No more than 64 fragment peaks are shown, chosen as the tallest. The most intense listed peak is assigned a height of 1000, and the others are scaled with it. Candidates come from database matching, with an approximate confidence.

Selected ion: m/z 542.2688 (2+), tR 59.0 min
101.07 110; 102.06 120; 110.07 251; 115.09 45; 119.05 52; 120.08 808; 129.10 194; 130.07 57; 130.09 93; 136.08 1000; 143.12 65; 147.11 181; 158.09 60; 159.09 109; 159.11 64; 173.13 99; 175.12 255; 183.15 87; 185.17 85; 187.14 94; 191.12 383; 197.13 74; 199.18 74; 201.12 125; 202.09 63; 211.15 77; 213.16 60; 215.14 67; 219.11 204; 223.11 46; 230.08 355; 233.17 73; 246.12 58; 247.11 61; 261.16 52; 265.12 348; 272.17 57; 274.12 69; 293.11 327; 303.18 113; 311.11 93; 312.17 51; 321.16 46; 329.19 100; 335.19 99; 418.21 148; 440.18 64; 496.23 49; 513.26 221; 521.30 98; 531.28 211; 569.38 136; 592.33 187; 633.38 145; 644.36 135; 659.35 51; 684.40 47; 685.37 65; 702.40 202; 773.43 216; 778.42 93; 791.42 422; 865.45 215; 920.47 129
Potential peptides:
1. YEFLW[+15.9949]GPR (moderate)
Observed mass: 1082.523 Da
What each peak is:
101.07 110 "?"; 102.06 120 "Imm-E"; 110.07 251 "?"; 115.09 45 "?"; 119.05 52 "?"; 120.08 808 "Imm-F"; 129.10 194 "?"; 130.07 57 "?"; 130.09 93 "?"; 136.08 1000 "Imm-Y"; 143.12 65 "?"; 147.11 181 "?"; 158.09 60 "y1-NH3"; 159.09 109 "Imm-W"; 159.11 64 "?"; 173.13 99 "?"; 175.12 255 "y1"; 183.15 87 "?"; 185.17 85 "?"; 187.14 94 "?"; 191.12 383 "?"; 197.13 74 "?"; 199.18 74 "?"; 201.12 125 "?"; 202.09 63 "?"; 211.15 77 "?"; 213.16 60 "?"; 215.14 67 "?"; 219.11 204 "?"; 223.11 46 "?"; 230.08 355 "?"; 233.17 73 "int. FL-CO"; 246.12 58 "?"; 247.11 61 "?"; 261.16 52 "int. FL"; 265.12 348 "a2"; 272.17 57 "y2"; 274.12 69 "?"; 293.11 327 "b2"; 303.18 113 "?"; 311.11 93 "?"; 312.17 51 "y3-NH3"; 321.16 46 "?"; 329.19 100 "y3"; 335.19 99 "?"; 418.21 148 "?"; 440.18 64 "b3"; 496.23 49 "?"; 513.26 221 "y4-H2O"; 521.30 98 "?"; 531.28 211 "?"; 569.38 136 "?"; 592.33 187 "?"; 633.38 145 "?"; 644.36 135 "y5"; 659.35 51 "?"; 684.40 47 "?"; 685.37 65 "?"; 702.40 202 "?"; 773.43 216 "?"; 778.42 93 "?"; 791.42 422 "y6"; 865.45 215 "?"; 920.47 129 "y7"

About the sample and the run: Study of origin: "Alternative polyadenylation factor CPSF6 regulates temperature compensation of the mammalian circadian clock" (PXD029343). Origin (species): Homo sapiens. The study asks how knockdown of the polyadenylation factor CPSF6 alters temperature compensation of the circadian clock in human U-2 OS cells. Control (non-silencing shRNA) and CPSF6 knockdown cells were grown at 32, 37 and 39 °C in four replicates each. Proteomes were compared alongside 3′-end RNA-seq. Sample details: strain: U-2 OS; material: cells. Proteins were subjected to digestion with trypsin. The mass spectrometer used was Q Exactive HF, with HCD as the fragmentation method.